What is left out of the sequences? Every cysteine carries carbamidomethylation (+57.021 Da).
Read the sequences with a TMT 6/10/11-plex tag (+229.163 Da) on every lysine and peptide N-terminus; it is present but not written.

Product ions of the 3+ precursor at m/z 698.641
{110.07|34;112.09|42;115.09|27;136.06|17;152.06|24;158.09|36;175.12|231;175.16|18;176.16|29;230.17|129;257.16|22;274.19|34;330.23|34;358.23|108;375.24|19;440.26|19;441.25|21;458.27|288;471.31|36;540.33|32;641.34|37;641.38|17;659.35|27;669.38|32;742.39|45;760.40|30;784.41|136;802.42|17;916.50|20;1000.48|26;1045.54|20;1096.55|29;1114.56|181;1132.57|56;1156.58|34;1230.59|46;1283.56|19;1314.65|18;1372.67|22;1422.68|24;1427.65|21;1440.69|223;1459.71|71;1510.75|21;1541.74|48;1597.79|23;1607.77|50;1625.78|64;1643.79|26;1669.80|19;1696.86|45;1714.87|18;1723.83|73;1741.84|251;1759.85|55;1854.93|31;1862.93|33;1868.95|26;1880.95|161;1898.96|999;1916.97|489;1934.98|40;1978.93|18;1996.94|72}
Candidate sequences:
  QIS[+79.9663]EDSERTGGS[+79.9663]PSVR [60%]
  QIS[+79.9663]EDS[+79.9663]ERTGGSPSVR [25%]
  QIS[+79.9663]EDSERT[+79.9663]GGSPSVR [5%]
Localization is not certain.
Observed mass: 2092.901 Da
Matched peaks under the best match: 458.27 y4 | 175.12 y1 | 1114.56 y11-H3PO4 | 784.41 b5-H3PO4 | 230.17 cleaved tag | 358.23 b1 | 742.39 y8-H3PO4 | 112.09 imm(R-NH3) | 641.34 y7-H3PO4 | 471.31 b2 | 158.09 y1-NH3 | 274.19 y2 | 330.23 a1 | 1156.58 b8-H3PO4 | 669.38 b4-H3PO4 | 540.33 b3-H3PO4 | 1000.48 b7-H3PO4 | 257.16 y2-NH3 | 441.25 y4-NH3 | 440.26 y4-H2O | 1314.65 b10-H3PO4

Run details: The analysed material came from Homo sapiens. Sample details: strain: SPC2 induced pluripotent stem cell line; material: iPSC-derived alveolar epithelial type 2 cells; time: day 113 of differentiation; medium: CK+DCI medium, 3D Matrigel alveolospheres. Cleaved with trypsin. Instrument of acquisition: Q Exactive HF-X. Peaks come from MaxQuant's processed lists, in which most multiply charged fragments are given as 1+.